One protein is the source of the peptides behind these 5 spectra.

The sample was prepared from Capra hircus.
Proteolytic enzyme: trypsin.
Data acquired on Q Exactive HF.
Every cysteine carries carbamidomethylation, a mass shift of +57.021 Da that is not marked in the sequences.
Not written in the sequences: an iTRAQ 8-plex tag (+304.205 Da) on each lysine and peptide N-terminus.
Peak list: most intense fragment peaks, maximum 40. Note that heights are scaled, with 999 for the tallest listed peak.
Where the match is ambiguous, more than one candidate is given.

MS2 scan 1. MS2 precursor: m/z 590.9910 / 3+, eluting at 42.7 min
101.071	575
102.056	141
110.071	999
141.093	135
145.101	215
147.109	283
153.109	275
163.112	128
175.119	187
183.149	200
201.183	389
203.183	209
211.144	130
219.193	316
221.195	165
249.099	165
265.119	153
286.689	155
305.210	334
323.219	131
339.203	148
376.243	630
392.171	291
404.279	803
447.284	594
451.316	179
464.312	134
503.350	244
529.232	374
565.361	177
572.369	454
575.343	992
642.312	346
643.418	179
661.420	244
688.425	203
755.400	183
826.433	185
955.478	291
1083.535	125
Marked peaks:
imm(H)	110.07
b3	575.34
b1	376.24
b2	447.28
imm(Q)	101.07
y4	529.23
y5	642.31
intact tag	305.21
y3	392.17
y8	955.48
b4	688.43
y1	175.12
y7	826.43
y6	755.40
y4^2	265.12
imm(E)	102.06
y9	1083.54
Top candidate: AAQLQEALLHCGR (confidence 99%)

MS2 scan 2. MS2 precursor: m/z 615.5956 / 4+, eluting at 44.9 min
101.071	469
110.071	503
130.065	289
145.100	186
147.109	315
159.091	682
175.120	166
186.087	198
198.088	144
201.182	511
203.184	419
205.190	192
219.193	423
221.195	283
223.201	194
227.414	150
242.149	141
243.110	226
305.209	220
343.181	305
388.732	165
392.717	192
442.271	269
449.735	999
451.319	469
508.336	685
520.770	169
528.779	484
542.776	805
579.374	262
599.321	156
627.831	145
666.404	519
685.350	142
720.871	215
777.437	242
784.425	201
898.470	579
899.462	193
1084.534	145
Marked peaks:
b5^2	449.74
b6^2	542.78
y2	508.34
imm(W)	159.09
b5	898.47
y4	666.40
imm(H)	110.07
y1	451.32
imm(Q)	101.07
b3^2	343.18
b1	442.27
y3	579.37
y5-NH3	777.44
GQG internal	243.11
intact tag	305.21
b4	784.43
GQ internal	186.09
b4^2	392.72
y5-H2O^2	388.73
b7^2	599.32
b8^2	627.83
b6	1084.53
b3	685.35
IQ internal	242.15
Top candidate: HQDVNWLGQGLIQSAGK (confidence 99%)

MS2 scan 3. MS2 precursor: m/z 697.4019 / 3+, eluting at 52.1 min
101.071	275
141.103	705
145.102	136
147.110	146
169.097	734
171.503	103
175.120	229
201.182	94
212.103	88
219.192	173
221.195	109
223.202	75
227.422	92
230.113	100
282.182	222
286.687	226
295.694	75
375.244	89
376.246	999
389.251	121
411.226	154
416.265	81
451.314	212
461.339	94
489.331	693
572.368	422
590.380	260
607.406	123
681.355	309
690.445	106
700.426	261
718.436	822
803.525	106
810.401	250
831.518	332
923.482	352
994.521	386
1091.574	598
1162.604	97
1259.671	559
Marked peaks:
b1	376.25
b4	718.44
PA internal	169.10
PA-CO internal	141.10
b2	489.33
y9	1091.57
y11	1259.67
b3-H2O	572.37
y8	994.52
y7	923.48
b5	831.52
y5	681.36
imm(Q)	101.07
b4-H2O	700.43
b3	590.38
y6	810.40
y1	175.12
LPA internal	282.18
PALE internal	411.23
y3	389.25
a4	690.45
a5	803.53
TQ internal	230.11
y10	1162.60
a2	461.34
TQ-H2O internal	212.10
Top candidate: AITQLPAPALEYETLR (confidence 90%)

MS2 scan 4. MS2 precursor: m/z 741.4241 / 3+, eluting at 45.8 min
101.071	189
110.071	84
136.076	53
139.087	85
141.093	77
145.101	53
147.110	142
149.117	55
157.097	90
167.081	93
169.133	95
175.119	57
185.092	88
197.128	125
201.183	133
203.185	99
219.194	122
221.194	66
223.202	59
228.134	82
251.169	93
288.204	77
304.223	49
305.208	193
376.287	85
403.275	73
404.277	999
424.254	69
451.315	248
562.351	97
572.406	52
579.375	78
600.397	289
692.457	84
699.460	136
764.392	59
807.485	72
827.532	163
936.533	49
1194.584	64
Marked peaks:
b1	404.28
b3	600.40
y1	451.32
intact tag	305.21
imm(Q)	101.07
b5	827.53
b4	699.46
PV internal	197.13
y2-NH3	562.35
PV-CO internal	169.13
PS-H2O internal	167.08
PS-CO internal	157.10
PS internal	185.09
a1	376.29
y3	692.46
VQ internal	228.13
y2	579.38
y4	807.49
PVVQ internal	424.25
a3	572.41
y5	936.53
Top candidate: VPVVQPSFGAEDLQK (confidence 99%)

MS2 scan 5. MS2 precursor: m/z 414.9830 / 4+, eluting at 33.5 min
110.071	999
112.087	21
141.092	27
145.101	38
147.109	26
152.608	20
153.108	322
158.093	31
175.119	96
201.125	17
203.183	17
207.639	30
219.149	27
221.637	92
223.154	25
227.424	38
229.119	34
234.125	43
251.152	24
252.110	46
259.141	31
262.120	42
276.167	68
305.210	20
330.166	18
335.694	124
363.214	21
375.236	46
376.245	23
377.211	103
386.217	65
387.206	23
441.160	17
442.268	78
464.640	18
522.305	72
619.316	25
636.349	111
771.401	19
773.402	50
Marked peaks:
imm(H)	110.07
b3^2	335.69
y5	636.35
b4-H2O^2	377.21
y1	175.12
b1^2	221.64
b1	442.27
y4	522.31
y2	276.17
b4^2	386.22
y6	773.40
y3	375.24
HN internal	252.11
NF-CO internal	234.13
NF internal	262.12
LD internal	229.12
y2-NH3	259.14
y1-NH3	158.09
LH-CO internal	223.15
y5-NH3	619.32
LH internal	251.15
y6^2	387.21
imm(R-NH3)	112.09
intact tag	305.21
LDT internal	330.17
Top candidate: HLDTLHNFVTR (confidence 99%)

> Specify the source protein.
Dystonin (DST, A0A452G6L7).